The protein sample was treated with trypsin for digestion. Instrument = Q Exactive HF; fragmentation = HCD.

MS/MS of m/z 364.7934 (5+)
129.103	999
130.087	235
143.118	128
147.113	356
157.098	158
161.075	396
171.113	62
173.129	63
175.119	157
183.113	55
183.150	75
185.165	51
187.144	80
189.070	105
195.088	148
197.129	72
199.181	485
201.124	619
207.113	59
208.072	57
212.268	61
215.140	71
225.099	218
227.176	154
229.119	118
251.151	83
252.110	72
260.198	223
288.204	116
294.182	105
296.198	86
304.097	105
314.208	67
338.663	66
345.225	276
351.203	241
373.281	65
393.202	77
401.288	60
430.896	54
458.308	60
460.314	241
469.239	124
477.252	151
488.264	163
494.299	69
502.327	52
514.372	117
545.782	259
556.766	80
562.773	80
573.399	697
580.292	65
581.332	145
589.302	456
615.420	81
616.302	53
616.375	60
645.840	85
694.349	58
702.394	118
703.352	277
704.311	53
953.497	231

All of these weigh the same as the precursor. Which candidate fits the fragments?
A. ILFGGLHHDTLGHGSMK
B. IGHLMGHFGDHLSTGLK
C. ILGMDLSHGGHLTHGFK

C, i.e. ILGMDLSHGGHLTHGFK.

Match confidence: very strong
Peak assignments: y1+ (147.11); y2+ (294.18); y3+ (351.20); y4+ (488.26); y6+ (702.39); y9+ (953.50); y9++ (477.25); y10++ (545.78); y11+++ (393.20); y12++ (645.84); y12+++ (430.90); y13++ (703.35); y13+++ (469.24); b2+ (227.18); y1-H2O+ (129.10); y1-NH3+ (130.09); y11-H2O++ (580.29); y13-H2O++ (694.35); a2+ (199.18); int(HGG) (252.11); int(GMD) (304.10)